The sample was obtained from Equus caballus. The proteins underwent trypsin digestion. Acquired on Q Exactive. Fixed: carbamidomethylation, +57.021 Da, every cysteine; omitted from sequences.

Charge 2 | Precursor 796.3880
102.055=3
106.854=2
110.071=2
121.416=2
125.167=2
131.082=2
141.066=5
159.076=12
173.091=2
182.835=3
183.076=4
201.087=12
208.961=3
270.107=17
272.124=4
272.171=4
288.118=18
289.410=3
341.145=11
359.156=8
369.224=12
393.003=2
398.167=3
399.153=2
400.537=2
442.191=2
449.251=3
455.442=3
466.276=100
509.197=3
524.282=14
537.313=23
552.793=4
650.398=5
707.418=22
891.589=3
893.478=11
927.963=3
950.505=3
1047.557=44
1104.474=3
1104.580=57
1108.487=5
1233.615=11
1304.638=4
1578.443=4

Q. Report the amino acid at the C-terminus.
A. Arginine, symbol R.

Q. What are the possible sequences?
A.
- ASEAEGPGGEGLAPPPR 99%

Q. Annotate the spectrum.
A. 466.276 (y4); 1104.580 (y12); 1047.557 (y11); 537.313 (y5); 707.418 (y7); 288.118 (b3); 270.107 (b3-H2O); 524.282 (y11(2+)); 369.224 (y3); 201.087 (EA internal); 159.076 (b2); 341.145 (b4-H2O); 893.478 (y9); 1233.615 (y13); 359.156 (b4); 1108.487 (b13-H2O); 650.398 (y6); 141.066 (b2-H2O); 552.793 (y12(2+)); 272.171 (y2); 183.076 (EA-H2O internal); 102.055 (Imm-E); 398.167 (PGGEG internal); 950.505 (y10); 449.251 (y4-NH3); 131.082 (a2); 173.091 (EA-CO internal)

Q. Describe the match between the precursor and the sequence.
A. The calculated m/z equals 796.3892; accordingly, the error equals -1.5 ppm.

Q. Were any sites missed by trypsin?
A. None.